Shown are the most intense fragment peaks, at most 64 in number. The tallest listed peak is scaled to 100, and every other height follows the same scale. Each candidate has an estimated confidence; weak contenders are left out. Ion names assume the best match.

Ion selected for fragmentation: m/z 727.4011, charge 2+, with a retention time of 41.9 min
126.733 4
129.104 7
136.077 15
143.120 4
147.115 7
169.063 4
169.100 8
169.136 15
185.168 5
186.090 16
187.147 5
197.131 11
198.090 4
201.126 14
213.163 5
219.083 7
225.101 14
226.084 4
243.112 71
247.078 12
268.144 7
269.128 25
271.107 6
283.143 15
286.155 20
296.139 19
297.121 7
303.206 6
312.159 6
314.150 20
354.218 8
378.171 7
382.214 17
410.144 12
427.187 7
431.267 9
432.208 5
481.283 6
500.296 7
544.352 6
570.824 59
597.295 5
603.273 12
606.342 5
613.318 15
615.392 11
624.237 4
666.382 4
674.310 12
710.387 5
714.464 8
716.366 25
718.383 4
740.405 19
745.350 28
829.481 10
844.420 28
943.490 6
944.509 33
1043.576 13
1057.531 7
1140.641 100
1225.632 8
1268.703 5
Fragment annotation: 147.12 [y1+ +K], 303.21 [y3+ +GV], 431.27 [y4+ +Q], 544.35 [y5+ +I], 615.39 [y6+ +A], 714.46 [y7+ +V], 829.48 [y8+ +D], 944.51 [y9+ +D], 1140.64 [y11+ +PV], 570.82 [y11++], 606.34 [y12++ +A], 1268.70 [y13+ +G], 186.09 [b2+ +AN], 243.11 [b3+ +G], 314.15 [b4+ +A], 129.10 [y1-H2O+], 169.06 [b2-NH3+], 225.10 [b3-H2O+], 226.08 [b3-NH3+], 296.14 [b4-H2O+], 297.12 [b4-NH3+], 286.16 [a4+], 718.38 [parent-H2O++], 169.10 [int. AP], 169.14 [int. PV-CO], 197.13 [int. PV], 312.16 [int. PVD], 427.19 [int. PVDD], 597.30 [int. PVDDVA]
What it could be:
1. ANGAPVDDVAIQGVK (0.90)
Modifications: none
Monoisotopic mass: 1452.7573 Da
Share of listed intensity explained: 57%
Bonds covered: 11 of 14
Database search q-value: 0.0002

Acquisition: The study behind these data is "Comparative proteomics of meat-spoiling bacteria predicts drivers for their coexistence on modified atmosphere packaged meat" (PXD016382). Recorded for this sample: material: bacterial cells; medium: meat simulation medium; time: exponential growth phase. The proteins underwent trypsin digestion. Spectra from Q Exactive HF-X, fragmentation method HCD.